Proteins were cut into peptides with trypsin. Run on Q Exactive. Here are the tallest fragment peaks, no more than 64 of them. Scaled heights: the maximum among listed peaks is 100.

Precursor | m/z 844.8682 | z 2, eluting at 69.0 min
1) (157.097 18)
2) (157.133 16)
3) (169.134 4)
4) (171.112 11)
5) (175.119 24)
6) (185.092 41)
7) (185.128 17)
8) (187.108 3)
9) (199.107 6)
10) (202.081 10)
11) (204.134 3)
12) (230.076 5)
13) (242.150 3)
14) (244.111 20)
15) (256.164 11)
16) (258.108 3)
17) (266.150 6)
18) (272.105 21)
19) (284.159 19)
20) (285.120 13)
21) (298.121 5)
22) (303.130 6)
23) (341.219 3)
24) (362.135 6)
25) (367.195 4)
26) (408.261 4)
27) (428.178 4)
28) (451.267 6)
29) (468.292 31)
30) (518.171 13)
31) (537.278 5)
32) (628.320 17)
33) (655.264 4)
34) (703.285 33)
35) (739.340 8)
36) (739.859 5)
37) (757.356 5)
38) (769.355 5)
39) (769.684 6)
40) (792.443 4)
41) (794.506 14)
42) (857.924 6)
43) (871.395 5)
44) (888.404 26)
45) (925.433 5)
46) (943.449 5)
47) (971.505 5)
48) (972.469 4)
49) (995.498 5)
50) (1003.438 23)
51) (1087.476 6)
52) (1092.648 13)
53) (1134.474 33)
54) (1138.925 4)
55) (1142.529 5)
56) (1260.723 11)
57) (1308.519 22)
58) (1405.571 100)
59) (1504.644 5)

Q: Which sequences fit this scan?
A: SPVPC[Propionamide]MDMEC[Carbamidomethyl]PPVR - highly likely, 90%

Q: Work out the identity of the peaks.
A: y1 175.119, y4 468.292, y5 628.320, y6 757.356, y7 888.404, y8 1003.438, y9 1134.474, y10 1308.519, y11 1405.571, y11^2 703.285, y12 1504.644, b2 185.092, b3 284.159, y4-NH3 451.267, b3-H2O 266.150, a2 157.097, a3 256.164, int. PC[Propionamide]-CO 244.111, int. PC[Propionamide] 272.105, int. PC[Propionamide]MD 518.171